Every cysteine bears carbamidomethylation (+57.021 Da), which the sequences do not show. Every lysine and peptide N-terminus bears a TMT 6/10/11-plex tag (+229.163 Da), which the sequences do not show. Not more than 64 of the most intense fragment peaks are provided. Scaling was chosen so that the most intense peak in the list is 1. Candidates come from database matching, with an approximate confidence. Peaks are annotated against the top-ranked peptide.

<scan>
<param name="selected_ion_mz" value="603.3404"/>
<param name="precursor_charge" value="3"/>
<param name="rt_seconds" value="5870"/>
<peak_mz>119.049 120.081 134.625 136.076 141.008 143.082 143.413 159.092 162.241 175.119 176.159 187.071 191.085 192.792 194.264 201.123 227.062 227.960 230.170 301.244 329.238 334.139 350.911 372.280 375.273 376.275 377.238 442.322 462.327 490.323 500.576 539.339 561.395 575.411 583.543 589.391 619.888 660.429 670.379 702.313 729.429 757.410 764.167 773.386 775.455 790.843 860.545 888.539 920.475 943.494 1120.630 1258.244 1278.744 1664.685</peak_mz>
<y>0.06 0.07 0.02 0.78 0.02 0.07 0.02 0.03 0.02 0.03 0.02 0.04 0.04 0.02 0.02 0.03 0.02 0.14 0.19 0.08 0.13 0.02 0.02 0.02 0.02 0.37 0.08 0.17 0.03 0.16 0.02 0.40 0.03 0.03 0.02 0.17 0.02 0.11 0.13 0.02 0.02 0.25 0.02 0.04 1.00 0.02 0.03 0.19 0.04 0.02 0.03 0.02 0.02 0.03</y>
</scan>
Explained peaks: 376.275 y1 +K | 539.339 y2 +Y | 670.379 y3 +M | 757.410 y4 +S | 920.475 y5 +Y | 329.238 b1 +V | 442.322 b2 +L | 589.391 b3 +F | 660.429 b4 +A | 775.455 b5 +D | 888.539 b6 +L | 1120.630 b8-H2O | 301.244 a1 | 561.395 a3 | 860.545 a6 | 187.071 AD internal | 334.139 FAD internal | 120.081 immonium F | 136.076 immonium Y | 230.170 whole tag
What it could be:
1. VLFADLYSMYK	99%
Chemical formula: C81[13C]8H136N14[15N]2O21S; Calculated monoisotopic mass: 1806.9996 Da; Mass error: -0.1 ppm; Cleavages seen: 10 of 10; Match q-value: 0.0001; Protein match: Myosin heavy chain 95F (jar, Q01989); Position in protein: 704-714; Protein's organism: Drosophila melanogaster; Order not shown by the fragments: none

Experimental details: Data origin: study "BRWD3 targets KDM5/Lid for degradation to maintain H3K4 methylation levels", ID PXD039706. The material is from Drosophila melanogaster. Sample conditions: material: embryos; time: 18-24 h after egg laying; extract: anti-HA immunoprecipitation; mixed conditions: BRWD3-HA IP and Oregon-R control IP, 3 replicates each. Peptides were generated by digestion with trypsin. Spectra from Orbitrap Fusion, fragmentation method HCD.